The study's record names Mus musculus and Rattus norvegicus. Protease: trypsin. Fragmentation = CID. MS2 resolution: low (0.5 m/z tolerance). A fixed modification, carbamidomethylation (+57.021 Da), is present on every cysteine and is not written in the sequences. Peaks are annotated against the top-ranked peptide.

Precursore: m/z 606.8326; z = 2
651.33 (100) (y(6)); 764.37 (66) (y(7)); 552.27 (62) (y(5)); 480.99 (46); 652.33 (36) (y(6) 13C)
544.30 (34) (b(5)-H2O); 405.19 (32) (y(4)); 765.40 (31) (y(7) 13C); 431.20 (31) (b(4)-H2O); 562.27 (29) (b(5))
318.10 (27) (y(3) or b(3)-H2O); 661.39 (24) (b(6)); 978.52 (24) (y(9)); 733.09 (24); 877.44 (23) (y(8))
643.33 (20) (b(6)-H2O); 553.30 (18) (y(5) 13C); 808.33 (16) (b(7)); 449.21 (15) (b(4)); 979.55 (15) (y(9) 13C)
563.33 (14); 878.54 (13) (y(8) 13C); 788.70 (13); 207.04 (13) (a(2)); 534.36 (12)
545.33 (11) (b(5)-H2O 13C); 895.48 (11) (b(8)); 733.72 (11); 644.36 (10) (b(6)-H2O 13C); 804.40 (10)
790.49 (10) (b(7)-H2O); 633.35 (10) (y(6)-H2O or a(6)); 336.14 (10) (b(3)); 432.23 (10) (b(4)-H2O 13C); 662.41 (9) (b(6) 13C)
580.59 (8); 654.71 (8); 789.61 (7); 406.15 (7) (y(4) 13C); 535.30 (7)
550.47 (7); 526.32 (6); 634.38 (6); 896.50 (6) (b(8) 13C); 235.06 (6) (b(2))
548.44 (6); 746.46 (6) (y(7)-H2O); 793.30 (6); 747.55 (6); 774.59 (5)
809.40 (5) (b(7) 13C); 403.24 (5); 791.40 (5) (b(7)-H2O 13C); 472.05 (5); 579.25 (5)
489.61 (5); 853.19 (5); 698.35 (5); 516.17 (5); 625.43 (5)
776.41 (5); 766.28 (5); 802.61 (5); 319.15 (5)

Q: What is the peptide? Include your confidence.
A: SFTLIVFSNGK (99%)

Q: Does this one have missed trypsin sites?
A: No.